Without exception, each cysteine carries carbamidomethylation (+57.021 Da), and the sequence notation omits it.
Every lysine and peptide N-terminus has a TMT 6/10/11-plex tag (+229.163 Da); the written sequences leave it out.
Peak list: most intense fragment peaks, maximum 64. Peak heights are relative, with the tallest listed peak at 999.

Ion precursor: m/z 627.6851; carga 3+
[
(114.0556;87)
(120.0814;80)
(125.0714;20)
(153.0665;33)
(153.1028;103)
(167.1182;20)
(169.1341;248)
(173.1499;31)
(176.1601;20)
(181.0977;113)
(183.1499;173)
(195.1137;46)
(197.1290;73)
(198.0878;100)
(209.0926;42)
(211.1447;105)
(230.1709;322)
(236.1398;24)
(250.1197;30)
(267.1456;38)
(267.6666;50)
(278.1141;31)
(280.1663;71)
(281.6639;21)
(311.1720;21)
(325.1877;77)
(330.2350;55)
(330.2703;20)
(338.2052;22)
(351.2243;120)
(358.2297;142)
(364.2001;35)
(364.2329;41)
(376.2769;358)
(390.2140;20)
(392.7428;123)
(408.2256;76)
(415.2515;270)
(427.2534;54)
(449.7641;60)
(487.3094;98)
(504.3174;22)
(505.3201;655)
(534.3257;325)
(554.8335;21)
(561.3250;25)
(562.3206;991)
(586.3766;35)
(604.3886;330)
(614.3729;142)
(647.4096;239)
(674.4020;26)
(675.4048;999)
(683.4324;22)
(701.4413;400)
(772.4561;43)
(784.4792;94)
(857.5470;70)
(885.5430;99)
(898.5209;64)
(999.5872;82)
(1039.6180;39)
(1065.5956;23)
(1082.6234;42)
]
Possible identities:
1. QGFLPLNT[Phospho]PVEK | 0.99
Explained intensity: 82%
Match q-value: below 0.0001
From protein: RIMS-binding protein 2 (Rimbp2, Q80U40)
Protein positions: 948-959
Peak labels: 120.0814: imm F, 169.1341: internal PV-28, 183.1499: internal LP-28, 197.1290: internal PV, 211.1447: internal LP, 230.1709: cleaved tag, 325.1877: internal PLN, 330.2350: a1, 351.2243: y4^2, 358.2297: b1, 376.2769: y1, 392.7428: y5-98^2, 415.2515: b2, 449.7641: y6-98^2, 487.3094: y2-18, 505.3201: y2, 534.3257: a3, 554.8335: y8-98^2, 562.3206: b3, 586.3766: y3-18, 604.3886: y3, 647.4096: a4, 675.4048: b4, 683.4324: y4-18, 701.4413: y4, 772.4561: b5, 784.4792: y5-98, 857.5470: a6, 885.5430: b6, 898.5209: y6-98, 999.5872: b7, 1082.6234: b8-98

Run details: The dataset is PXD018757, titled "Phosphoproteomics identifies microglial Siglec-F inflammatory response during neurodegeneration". The biological material was derived from Mus musculus. Sample conditions: method: TMT labelled, phosphopeptide enrichment, LC-MS/MS. The digestion used trypsin. MS/MS fragmentation: HCD.